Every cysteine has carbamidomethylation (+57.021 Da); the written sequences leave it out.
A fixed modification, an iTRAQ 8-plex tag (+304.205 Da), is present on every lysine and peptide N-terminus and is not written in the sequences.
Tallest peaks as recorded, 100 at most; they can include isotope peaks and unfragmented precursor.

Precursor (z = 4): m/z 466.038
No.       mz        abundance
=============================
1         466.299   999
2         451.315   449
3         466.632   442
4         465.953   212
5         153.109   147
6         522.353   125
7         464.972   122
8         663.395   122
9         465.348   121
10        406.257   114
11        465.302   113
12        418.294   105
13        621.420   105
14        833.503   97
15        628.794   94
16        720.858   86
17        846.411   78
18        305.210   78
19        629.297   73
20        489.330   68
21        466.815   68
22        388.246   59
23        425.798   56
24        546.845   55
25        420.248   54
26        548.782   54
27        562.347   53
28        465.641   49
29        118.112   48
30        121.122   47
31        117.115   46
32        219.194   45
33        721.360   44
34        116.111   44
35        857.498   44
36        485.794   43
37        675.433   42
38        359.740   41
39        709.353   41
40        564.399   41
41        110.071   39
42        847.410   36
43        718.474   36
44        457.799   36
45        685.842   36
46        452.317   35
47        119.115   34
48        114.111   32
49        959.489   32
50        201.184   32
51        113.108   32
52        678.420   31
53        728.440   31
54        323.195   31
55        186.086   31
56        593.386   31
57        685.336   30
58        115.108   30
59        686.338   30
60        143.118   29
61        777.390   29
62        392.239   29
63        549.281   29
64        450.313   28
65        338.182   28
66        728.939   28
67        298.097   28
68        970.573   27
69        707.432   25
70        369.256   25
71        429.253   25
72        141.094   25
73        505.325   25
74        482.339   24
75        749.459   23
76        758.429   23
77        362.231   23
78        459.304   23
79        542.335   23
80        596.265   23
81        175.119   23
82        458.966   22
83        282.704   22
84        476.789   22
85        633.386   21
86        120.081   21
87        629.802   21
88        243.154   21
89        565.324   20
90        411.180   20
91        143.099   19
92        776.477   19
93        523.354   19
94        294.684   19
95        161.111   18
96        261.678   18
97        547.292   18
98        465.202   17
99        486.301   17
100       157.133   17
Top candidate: TPPASVLLANAAK
Estimated probability: 99%
Runners-up: none found
Modified residues: only the fixed ones | Formula: C70[13C]14H145N21[15N]2O23 | Bond coverage: 8 of 12 | Source protein: Large ribosomal subunit protein uL11c (rpl11, A0T0C2) | Protein positions: 72-84 | Species: Phaeodactylum tricornutum | Measured neutral mass: 1860.123 Da | Stretches of unproven order: P2-S5, L8-A9
Annotation: 451.315 (y1); 522.353 (y2); 261.678 (y2^2+); 593.386 (y3); 707.432 (y4); 728.440 (y12^2+); 406.257 (b1); 758.429 (b5); 857.498 (b6); 970.573 (b7); 505.325 (y2-NH3); 305.210 (tag ion); 113.108 (reporter ion); 114.111 (reporter ion); 115.108 (reporter ion); 116.111 (reporter ion); 117.115 (reporter ion); 118.112 (reporter ion); 119.115 (reporter ion); 121.122 (reporter ion); 452.317 (y1 M+1); 523.354 (y2 M+1); 728.939 (y12^2+ M+1)

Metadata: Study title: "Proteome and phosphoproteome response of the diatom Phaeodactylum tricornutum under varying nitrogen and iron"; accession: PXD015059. The biological source of the sample is Phaeodactylum tricornutum. The sample: material: cells. Proteins were proteolysed with trypsin. Spectrometer: LTQ Orbitrap Velos.